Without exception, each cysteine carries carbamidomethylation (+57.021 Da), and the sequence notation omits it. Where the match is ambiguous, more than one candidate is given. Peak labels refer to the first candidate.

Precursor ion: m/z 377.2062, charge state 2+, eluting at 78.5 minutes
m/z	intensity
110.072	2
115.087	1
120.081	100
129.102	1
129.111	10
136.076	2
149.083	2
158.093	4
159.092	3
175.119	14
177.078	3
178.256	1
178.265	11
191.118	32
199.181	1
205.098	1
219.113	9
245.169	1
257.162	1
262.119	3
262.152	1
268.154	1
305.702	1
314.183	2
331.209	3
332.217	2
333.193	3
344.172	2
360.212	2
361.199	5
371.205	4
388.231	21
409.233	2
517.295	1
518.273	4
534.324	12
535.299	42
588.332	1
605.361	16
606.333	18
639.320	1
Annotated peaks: immonium F at 120.081, y1-NH3 at 158.093, y1 at 175.119, a2 at 191.118, internal FG at 205.098, b2 at 219.113, y2-NH3 at 257.162, internal FGG at 262.119, y5 2+ at 268.154, y3-NH3 at 314.183, y3 at 331.209, y4-NH3 at 371.205, y4 at 388.231, y5-NH3 at 518.273, y5 at 535.299, y6 at 606.333
Best candidate: FAFGGVR
Probability: 0.99
Modified residues: none | Calculated mass: 752.3970 Da | Precursor mass error: +1.2 ppm | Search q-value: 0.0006 | Protein's organism: Rhizobium etli | Stretches of unproven order: G5-V6

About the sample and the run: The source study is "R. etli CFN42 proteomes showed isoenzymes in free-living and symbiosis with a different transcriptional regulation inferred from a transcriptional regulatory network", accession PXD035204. Biological source: Rhizobium etli CFN 42. Sample details: strain: CFN42; material: free-living cells; setting: free-living culture; time: 6 h growth; medium: minimal medium with ammonium chloride and succinate. Digestion of the proteins employed trypsin. Mass spectrometer LTQ, fragmentation HCD.